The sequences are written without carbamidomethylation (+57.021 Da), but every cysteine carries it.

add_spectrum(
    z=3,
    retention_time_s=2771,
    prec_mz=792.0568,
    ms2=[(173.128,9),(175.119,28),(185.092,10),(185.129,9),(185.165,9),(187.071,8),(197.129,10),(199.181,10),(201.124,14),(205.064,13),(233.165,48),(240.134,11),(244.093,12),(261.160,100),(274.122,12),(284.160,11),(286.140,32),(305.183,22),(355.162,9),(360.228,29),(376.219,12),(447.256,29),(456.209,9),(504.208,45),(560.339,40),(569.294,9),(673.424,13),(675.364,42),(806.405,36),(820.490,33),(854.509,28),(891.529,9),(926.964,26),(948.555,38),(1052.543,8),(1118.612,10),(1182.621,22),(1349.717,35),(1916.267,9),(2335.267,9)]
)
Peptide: ADVSTICVGM(ox)AASM(ox)GAFLLAAGTK
Posterior probability: 0.90
PTMs: oxidation on M10 and oxidation on M14 | Calculated monoisotopic mass: 2373.1378 Da | Intensity explained: 33% | Source protein: ATP-dependent Clp protease proteolytic subunit (clpP, L7VV32) | Position in protein: 86-109 | Taxon: Thermoclostridium stercorarium | Neutral mass: 2373.149 Da | Order taken from the database: A1-D2, S4-A12, S13-M14, G22-K24
Assigned peaks: b(2) 187.071, b(3) 286.140, y(3) 305.183, b(4)-H2O 355.162, y(4) 376.219, y(5) 447.256, b(5)-H2O 456.209, y(6) 560.339, b(6)-H2O 569.294, y(7) 673.424, y(8) 820.490, y(9) 891.529, y(10) 948.555, y(12) 1182.621

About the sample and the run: The sample: organism: SEM1b microbial consortium (Ruminiclostridium thermocellum, Coprothermobacter proteolyticus, Methanothermobacter thermautotrophicus and others); material: cells from culture; medium: spruce cellulose medium; time: 13 h. Proteolytic enzyme: trypsin. MS2 spectra: HCD, acquired on Q Exactive.